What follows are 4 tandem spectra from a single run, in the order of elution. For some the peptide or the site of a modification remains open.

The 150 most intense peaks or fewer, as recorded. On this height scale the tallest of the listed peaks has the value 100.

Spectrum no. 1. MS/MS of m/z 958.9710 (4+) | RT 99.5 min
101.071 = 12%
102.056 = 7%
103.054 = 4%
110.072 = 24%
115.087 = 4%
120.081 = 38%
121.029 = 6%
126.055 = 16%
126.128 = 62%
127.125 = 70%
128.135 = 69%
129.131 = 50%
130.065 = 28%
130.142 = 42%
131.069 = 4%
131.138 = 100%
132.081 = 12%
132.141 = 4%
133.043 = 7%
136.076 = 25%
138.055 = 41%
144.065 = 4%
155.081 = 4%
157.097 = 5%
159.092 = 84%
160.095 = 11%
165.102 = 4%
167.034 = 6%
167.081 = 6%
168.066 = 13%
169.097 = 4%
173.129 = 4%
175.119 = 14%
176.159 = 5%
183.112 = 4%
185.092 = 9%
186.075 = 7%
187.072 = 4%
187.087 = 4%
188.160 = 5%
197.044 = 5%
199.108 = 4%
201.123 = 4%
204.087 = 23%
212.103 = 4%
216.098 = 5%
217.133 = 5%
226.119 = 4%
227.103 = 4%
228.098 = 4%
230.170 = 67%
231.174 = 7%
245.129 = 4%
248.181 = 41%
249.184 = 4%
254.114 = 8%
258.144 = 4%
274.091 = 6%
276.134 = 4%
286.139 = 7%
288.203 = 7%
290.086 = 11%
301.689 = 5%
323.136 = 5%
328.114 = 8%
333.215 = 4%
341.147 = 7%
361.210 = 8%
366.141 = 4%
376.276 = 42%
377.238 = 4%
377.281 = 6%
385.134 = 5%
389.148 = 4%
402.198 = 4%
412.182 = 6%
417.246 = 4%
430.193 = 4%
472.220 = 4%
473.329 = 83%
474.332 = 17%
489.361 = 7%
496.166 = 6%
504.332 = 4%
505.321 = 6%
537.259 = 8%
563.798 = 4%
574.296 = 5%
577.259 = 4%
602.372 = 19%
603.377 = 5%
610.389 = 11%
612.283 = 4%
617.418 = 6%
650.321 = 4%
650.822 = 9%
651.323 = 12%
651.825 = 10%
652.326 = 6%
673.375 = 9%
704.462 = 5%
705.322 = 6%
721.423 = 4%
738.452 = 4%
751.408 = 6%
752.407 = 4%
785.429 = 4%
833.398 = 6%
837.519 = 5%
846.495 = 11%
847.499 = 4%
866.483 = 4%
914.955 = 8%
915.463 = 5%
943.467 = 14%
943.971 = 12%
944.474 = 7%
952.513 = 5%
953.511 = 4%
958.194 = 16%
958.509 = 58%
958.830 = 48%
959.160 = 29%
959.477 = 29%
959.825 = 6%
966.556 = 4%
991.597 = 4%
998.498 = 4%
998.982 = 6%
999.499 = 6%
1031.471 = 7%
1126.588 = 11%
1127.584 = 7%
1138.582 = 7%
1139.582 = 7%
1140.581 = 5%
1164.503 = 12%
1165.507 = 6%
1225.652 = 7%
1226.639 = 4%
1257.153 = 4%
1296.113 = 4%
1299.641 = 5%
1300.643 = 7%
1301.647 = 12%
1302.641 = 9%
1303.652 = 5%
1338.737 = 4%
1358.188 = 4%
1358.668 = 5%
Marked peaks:
mz,ion
376.276,y1+
473.329,y2+
610.389,y3+
738.452,y4+
837.519,y5+
966.556,y6+
1126.588,y7+
563.798,y7++
1225.652,y8+
1338.737,y9+
751.408,y10++
914.955,y13++
943.467,y14++
286.139,b3+
472.220,b4+
1031.471,b10+
721.423,y4-NH3+
361.210,y4-NH3++
998.498,y15-H2O++
998.982,y15-NH3++
612.283,b6-H2O+
258.144,a3+
328.114,internal-PDD
385.134,internal-GPDD
389.148,internal-VC[Carbamidomethyl]E
402.198,internal-SSQV
430.193,internal-PSSSA
577.259,internal-PSSSAF
101.071,immonium Q
102.056,immonium E
110.072,immonium H
120.081,immonium F
133.043,immonium C(cam)
136.076,immonium Y
159.092,immonium W
230.170,whole tag
126.128,reporter ion
127.125,reporter ion
128.135,reporter ion
129.131,reporter ion
130.142,reporter ion
131.138,reporter ion
132.141,reporter ion iso1
160.095,immonium W iso1
231.174,whole tag iso1
377.281,y1+ iso1
474.332,y2+ iso1
915.463,y13++ iso1
943.971,y14++ iso1
944.474,y14++ iso2
1127.584,y7+ iso1
Potential peptides:
#1 DGLWSASSQVVLPSSSAFQGPDDYLVC[Carbamidomethyl]EVQHPK[TMT6plex]	90%
Formula: C167[13C]4H259N42[15N]O55S
Precursor error: -1.8 ppm
Neutral mass: 3831.855 Da

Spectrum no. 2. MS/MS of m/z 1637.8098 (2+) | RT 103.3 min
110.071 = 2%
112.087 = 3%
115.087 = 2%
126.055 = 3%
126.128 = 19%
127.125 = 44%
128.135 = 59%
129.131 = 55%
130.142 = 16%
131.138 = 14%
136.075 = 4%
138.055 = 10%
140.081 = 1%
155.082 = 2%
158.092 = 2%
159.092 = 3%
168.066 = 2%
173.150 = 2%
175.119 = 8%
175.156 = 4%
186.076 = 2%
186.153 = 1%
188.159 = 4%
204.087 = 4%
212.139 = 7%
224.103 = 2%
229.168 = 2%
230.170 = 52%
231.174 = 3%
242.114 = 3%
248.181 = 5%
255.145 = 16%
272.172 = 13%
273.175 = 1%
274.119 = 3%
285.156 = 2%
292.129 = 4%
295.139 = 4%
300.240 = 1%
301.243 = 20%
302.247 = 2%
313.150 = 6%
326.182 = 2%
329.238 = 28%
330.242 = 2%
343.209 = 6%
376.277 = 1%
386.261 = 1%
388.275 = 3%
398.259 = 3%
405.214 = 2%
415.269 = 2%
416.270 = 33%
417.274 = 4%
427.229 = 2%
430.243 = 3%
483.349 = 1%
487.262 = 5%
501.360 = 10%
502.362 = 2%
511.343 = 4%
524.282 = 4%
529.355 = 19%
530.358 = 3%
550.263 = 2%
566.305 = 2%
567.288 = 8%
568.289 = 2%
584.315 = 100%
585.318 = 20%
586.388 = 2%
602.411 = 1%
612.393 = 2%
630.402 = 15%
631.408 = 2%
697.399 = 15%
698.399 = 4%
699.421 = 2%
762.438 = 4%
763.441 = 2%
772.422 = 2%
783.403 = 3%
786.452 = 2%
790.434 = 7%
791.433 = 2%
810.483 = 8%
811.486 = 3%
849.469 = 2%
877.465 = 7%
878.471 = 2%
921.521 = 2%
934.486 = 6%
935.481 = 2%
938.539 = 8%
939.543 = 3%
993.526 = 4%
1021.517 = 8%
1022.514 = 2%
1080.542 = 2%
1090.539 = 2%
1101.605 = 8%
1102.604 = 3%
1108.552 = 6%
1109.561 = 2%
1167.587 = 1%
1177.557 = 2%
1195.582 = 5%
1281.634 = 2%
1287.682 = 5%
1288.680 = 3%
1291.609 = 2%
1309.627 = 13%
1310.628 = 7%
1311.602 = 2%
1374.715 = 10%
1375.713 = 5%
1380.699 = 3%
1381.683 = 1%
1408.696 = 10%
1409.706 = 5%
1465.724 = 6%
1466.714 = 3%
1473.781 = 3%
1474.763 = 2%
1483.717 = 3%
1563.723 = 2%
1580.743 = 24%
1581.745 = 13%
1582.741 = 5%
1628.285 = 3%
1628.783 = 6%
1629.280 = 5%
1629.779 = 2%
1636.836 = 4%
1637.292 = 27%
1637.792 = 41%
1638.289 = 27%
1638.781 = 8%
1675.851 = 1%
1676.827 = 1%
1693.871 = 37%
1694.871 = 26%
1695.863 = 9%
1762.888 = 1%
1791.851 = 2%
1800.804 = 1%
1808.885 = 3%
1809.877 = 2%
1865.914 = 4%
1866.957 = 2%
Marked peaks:
mz,ion
175.119,y1+
272.172,y2+
343.209,y3+
430.243,y4+
487.262,y5+
584.315,y6+
697.399,y7+
810.483,y8+
938.539,y9+
1101.605,y10+
1287.682,y11+
1374.715,y12+
1473.781,y13+
1693.871,y15+
1808.885,y16+
1865.914,y17+
329.238,b1+
416.270,b2+
529.355,b3+
630.402,b4+
790.434,b5+
877.465,b6+
934.486,b7+
1021.517,b8+
1108.552,b9+
1195.582,b10+
1309.627,b11+
1408.696,b12+
1465.724,b13+
1580.743,b14+
158.092,y1-NH3+
255.145,y2-NH3+
326.182,y3-NH3+
566.305,y6-H2O+
567.288,y6-NH3+
921.521,y9-NH3+
1675.851,y15-H2O+
398.259,b2-H2O+
511.343,b3-H2O+
612.393,b4-H2O+
772.422,b5-H2O+
1090.539,b9-H2O+
1291.609,b11-H2O+
1563.723,b14-NH3+
301.243,a1+
388.275,a2+
501.360,a3+
602.411,a4+
762.438,a5+
849.469,a6+
993.526,a8+
1167.587,a10+
1281.634,a11+
1380.699,a12+
155.082,internal-PG
224.103,internal-PGS-H2O
242.114,internal-PGS
274.119,internal-SW
292.129,internal-YQ
313.150,internal-PGSA
405.214,internal-YQL
112.087,immonium R-NH3
136.075,immonium Y
159.092,immonium W
230.170,whole tag
126.128,reporter ion
127.125,reporter ion
128.135,reporter ion
129.131,reporter ion
130.142,reporter ion
131.138,reporter ion
231.174,whole tag iso1
273.175,y2+ iso1
302.247,a1+ iso1
330.242,b1+ iso1
417.274,b2+ iso1
502.362,a3+ iso1
530.358,b3+ iso1
568.289,y6-NH3+ iso1
585.318,y6+ iso1
631.408,b4+ iso1
698.399,y7+ iso1
763.441,a5+ iso1
791.433,b5+ iso1
811.486,y8+ iso1
878.471,b6+ iso1
939.543,y9+ iso1
1022.514,b8+ iso1
1102.604,y10+ iso1
1109.561,b9+ iso1
1288.680,y11+ iso1
1310.628,b11+ iso1
1375.713,y12+ iso1
1409.706,b12+ iso1
1581.745,b14+ iso1
1582.741,b14+ iso2
1694.871,y15+ iso1
1695.863,y15+ iso2
1809.877,y16+ iso1
Potential peptides:
#1 [TMT6plex]-VSITC[Carbamidomethyl]SGSSSNVGN[Deamidated]GYVSWYQLIPGSAPR as its M+1 isotope	90%
Formula: C140[13C]4H222N37[15N]O47S
Neutral mass: 3273.605 Da (M+1 peak)

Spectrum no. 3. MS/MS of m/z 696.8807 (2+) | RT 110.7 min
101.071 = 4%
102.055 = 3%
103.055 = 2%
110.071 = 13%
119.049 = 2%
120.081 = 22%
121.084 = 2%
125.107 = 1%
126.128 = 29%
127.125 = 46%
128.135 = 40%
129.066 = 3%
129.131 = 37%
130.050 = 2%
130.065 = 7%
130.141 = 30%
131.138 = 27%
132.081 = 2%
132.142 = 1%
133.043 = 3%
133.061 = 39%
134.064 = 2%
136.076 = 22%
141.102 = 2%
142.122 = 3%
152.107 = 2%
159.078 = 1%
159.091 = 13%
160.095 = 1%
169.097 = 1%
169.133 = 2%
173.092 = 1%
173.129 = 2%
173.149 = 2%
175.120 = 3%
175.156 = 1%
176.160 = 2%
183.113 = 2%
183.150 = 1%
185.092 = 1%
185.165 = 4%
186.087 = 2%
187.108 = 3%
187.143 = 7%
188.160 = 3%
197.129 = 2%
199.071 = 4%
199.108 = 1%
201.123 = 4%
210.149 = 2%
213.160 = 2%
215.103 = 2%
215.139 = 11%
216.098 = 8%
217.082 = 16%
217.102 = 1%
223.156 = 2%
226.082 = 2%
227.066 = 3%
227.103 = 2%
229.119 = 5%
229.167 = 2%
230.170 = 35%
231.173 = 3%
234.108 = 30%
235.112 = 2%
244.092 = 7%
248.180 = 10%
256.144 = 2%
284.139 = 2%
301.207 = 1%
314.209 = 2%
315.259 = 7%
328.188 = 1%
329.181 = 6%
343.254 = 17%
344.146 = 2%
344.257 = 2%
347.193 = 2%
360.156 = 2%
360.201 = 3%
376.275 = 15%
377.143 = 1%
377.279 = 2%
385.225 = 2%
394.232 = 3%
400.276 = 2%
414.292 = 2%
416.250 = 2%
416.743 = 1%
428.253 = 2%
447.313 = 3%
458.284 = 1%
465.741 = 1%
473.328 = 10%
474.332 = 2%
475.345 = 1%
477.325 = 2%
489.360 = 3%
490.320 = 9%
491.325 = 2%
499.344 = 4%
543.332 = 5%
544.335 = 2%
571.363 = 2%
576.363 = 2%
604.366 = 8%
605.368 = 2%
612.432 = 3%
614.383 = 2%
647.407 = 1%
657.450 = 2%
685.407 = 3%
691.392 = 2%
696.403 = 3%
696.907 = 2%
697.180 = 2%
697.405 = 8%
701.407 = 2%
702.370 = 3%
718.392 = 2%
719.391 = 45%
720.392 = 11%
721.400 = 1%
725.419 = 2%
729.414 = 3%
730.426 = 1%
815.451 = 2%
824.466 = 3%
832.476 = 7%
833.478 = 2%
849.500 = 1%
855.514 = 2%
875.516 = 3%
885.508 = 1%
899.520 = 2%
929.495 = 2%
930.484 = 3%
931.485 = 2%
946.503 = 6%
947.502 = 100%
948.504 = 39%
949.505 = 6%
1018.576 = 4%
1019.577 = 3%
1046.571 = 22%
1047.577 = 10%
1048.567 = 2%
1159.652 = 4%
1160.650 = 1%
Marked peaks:
mz,ion
133.061,y1+
234.108,y2+
347.193,y3+
343.254,b1+
490.320,b2+
604.366,b3+
719.391,b4+
832.476,b5+
947.502,b6+
1046.571,b7+
1159.652,b8+
216.098,y2-H2O+
217.082,y2-NH3+
329.181,y3-H2O+
428.253,y4-H2O+
702.370,b4-NH3+
815.451,b5-NH3+
929.495,b6-H2O+
930.484,b6-NH3+
315.259,a1+
691.392,a4+
1018.576,a7+
185.165,internal-VL-CO
187.108,internal-DV-CO
187.143,internal-LT-CO
197.129,internal-LT-H2O
201.123,internal-DL-CO
213.160,internal-VL
215.103,internal-DV
215.139,internal-LT
229.119,internal-DL
314.209,internal-VLT
328.188,internal-LDV
344.146,internal-DLD
377.143,internal-FND
120.081,immonium F
230.170,whole tag
126.128,reporter ion
127.125,reporter ion
128.135,reporter ion
129.131,reporter ion
130.141,reporter ion
131.138,reporter ion
121.084,immonium F iso1
132.142,reporter ion iso1
134.064,y1+ iso1
217.102,y2-H2O+ iso1
231.173,whole tag iso1
235.112,y2+ iso1
344.257,b1+ iso1
491.325,b2+ iso1
605.368,b3+ iso1
720.392,b4+ iso1
721.400,b4+ iso2
833.478,b5+ iso1
931.485,b6-NH3+ iso1
948.504,b6+ iso1
949.505,b6+ iso2
1019.577,a7+ iso1
1047.577,b7+ iso1
1160.650,b8+ iso1
Potential peptides:
#1 [TMT6plex]-LFNDLDVLTN	99%
Formula: C60[13C]4H102N13[15N]O20
Precursor error: -2.2 ppm
Neutral mass: 1391.747 Da
Specificity: one end was not made by the enzyme

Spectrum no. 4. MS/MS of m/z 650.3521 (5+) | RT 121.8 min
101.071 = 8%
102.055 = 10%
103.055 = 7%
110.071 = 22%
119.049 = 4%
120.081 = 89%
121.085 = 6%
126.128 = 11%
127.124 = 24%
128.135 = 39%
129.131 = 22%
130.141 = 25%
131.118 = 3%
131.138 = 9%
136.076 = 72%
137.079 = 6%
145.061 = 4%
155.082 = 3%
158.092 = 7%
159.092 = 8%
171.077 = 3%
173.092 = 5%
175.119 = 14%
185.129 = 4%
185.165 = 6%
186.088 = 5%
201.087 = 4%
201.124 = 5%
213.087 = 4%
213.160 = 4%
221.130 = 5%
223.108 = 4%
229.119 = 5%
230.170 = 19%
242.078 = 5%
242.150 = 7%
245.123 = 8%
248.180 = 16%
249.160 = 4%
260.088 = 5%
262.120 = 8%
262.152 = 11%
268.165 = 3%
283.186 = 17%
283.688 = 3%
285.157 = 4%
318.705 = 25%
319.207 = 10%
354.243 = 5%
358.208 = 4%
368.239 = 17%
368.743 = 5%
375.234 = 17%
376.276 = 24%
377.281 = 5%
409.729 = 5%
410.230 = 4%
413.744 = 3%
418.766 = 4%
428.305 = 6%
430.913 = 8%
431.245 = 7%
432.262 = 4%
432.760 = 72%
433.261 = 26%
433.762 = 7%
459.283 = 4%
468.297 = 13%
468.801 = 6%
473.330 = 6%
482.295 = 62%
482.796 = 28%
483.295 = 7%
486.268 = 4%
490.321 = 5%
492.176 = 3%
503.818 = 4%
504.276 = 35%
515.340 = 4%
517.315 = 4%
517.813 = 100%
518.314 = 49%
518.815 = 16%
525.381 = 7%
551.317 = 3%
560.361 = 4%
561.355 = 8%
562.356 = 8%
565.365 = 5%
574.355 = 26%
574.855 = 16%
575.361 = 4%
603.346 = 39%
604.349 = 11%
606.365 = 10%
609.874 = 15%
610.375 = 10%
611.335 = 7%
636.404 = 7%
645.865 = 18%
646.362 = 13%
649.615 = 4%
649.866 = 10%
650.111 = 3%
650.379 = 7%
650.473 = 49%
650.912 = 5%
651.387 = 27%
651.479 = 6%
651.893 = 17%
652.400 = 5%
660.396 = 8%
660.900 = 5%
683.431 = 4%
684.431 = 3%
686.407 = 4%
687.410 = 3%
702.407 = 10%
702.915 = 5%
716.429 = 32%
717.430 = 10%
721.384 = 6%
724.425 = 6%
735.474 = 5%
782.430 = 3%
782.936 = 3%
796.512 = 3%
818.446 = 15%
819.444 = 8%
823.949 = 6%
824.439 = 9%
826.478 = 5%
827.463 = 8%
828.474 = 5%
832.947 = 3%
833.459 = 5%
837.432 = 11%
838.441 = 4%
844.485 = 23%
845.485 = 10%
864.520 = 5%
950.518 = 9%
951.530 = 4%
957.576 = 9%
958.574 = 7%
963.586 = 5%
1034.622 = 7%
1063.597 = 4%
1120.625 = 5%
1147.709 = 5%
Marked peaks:
mz,ion
175.119,y1+
262.152,y2+
375.234,y3+
504.276,y4+
603.346,y5+
716.429,y6+
844.485,y7+
957.576,y8+
1120.625,y9+
428.305,b2+
565.365,b3+
283.186,b3++
636.404,b4+
318.705,b4++
735.474,b5+
368.239,b5++
864.520,b6+
432.760,b6++
963.586,b7+
482.295,b7++
1034.622,b8+
517.813,b8++
1147.709,b9+
574.355,b9++
609.874,b10++
660.396,b11++
826.478,b14++
158.092,y1-NH3+
245.123,y2-NH3+
358.208,y3-NH3+
486.268,y4-H2O+
827.463,y7-NH3+
413.744,y7-H2O++
145.061,internal-GS
155.082,internal-AT-H2O
173.092,internal-AT
185.129,internal-AL
185.165,internal-LV-CO
186.088,internal-NA
201.087,internal-AE
201.124,internal-IS
213.160,internal-LV
229.119,internal-VE
242.078,internal-SN[Deamidated]G-H2O
242.150,internal-LQ
260.088,internal-SN[Deamidated]G
262.120,internal-FN
101.071,immonium Q
102.055,immonium E
110.071,immonium H
120.081,immonium F
136.076,immonium Y
230.170,whole tag
126.128,reporter ion
127.124,reporter ion
128.135,reporter ion
129.131,reporter ion
130.141,reporter ion
131.138,reporter ion
121.085,immonium F iso1
137.079,immonium Y iso1
283.688,b3++ iso1
319.207,b4++ iso1
368.743,b5++ iso1
433.261,b6++ iso1
433.762,b6++ iso2
482.796,b7++ iso1
483.295,b7++ iso2
518.314,b8++ iso1
518.815,b8++ iso2
574.855,b9++ iso1
575.361,b9++ iso2
604.349,y5+ iso1
610.375,b10++ iso1
660.900,b11++ iso1
717.430,y6+ iso1
845.485,y7+ iso1
958.574,y8+ iso1
Potential peptides:
#1 [TMT6plex]-VVHAVEVALATFNAESN[Deamidated]GSYLQLVEISR as its M+1 isotope	50%
#2 [TMT6plex]-VVHAVEVALATFN[Deamidated]AESNGSYLQLVEISR as its M+1 isotope	25%
#3 [TMT6plex]-VVHAVEVALATFNAESNGSYLQLVEISR as its M+2 isotope	15%
A deamidated peptide is hard to tell from a heavier isotope of the unmodified one.
Organism: Bos taurus
Neutral mass: 3246.724 Da (M+1 peak)

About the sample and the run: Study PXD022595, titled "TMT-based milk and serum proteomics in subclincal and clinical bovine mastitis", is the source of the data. Sample species: Bos taurus. BCA protein assay; 35 µg protein reduced (DTT), alkylated (IAA), acetone-precipitated, trypsin-digested; TMT sixplex labelling with pooled internal standard; DDA LC-MS/MS on Q Exactive. Proteins were cut into peptides with trypsin. Measured on Q Exactive.